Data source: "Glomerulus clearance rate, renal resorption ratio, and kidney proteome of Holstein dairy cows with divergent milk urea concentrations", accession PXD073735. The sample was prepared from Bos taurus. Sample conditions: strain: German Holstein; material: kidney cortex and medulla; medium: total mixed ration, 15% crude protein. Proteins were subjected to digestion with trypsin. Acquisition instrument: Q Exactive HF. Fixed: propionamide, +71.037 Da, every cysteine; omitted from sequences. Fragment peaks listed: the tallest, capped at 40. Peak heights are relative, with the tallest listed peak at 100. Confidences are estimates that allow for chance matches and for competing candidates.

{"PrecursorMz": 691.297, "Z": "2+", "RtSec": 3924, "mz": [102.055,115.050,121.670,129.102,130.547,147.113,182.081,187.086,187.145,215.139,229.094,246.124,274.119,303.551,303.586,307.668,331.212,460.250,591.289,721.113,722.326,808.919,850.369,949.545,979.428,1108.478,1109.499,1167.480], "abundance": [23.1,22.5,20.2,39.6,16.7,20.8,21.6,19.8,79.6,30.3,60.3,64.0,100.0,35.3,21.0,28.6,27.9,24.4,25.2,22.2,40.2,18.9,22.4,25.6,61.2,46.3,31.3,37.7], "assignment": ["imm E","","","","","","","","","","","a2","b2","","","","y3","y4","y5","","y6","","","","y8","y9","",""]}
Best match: SWEEQMMEVGR - very high, 99%
Chemical formula: C57H88N16O20S2
Explained intensity: 42%
Protein match: Transcription factor A, mitochondrial (TFAM, Q0II87)
Order not shown by the fragments: S1-W2, E4-Q5, V9-R11